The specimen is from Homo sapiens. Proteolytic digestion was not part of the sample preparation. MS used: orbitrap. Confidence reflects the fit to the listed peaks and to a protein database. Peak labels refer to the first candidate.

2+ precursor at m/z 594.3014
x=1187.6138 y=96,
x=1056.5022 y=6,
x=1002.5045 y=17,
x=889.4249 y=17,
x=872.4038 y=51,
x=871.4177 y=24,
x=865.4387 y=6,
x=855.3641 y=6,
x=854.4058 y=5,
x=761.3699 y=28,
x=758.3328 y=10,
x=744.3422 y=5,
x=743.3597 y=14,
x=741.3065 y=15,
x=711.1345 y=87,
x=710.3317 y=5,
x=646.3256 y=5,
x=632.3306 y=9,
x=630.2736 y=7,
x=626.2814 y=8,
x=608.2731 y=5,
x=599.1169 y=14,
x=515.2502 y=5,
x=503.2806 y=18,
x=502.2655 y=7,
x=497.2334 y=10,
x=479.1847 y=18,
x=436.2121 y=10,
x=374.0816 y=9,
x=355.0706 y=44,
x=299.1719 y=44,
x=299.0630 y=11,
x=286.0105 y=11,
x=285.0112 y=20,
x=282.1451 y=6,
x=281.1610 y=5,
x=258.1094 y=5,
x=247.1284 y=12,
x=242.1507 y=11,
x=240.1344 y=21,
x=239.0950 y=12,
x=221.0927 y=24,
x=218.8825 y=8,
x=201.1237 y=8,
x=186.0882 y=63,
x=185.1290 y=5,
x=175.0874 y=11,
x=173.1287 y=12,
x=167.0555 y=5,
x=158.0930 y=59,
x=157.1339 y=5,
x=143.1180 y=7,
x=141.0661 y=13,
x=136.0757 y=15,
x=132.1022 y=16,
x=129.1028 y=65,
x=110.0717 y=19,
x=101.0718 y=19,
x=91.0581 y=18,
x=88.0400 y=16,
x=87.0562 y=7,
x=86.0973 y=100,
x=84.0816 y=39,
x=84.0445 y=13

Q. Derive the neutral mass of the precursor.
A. A neutral mass of 1186.588 Da follows from (m/z − 1.00728) × 2.

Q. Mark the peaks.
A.
y1: 132.1022
y2: 247.1284
y4: 503.2806
y5: 632.3306
y6: 761.3699
y7: 889.4249
y8: 1002.5045
b2: 186.0882
b3: 299.1719
b9: 1056.5022
y6-H2O: 743.3597
y6-NH3: 744.3422
y7-H2O: 871.4177
y7-NH3: 872.4038
y7-H2O++: 436.2121
b3-H2O: 281.1610
b3-NH3: 282.1451
a1: 87.0562
a2: 158.0930
int(AL-CO): 157.1339
int(AL): 185.1290
int(LQ): 242.1507
int(QE): 258.1094
int(QEEK): 515.2502
imm E-H2O: 84.0445
imm K-NH3: 84.0816
imm L/I: 86.0973
imm D: 88.0400
imm Q: 101.0718

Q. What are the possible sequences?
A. NALQEEKQDL - 99%

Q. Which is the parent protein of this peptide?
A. Golgin subfamily B member 1 (GOLGB1, Q14789), residues 2591 to 2600.

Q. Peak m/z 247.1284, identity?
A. m/z: 247.1284 | Ion: y2 | Description: the last 2 residues (DL), charge 1+

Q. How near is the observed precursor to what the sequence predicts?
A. Computed m/z 594.2988, giving +4.4 ppm error.

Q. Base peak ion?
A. m/z 86.0973, ion imm L/I, the immonium ion of leucine or isoleucine.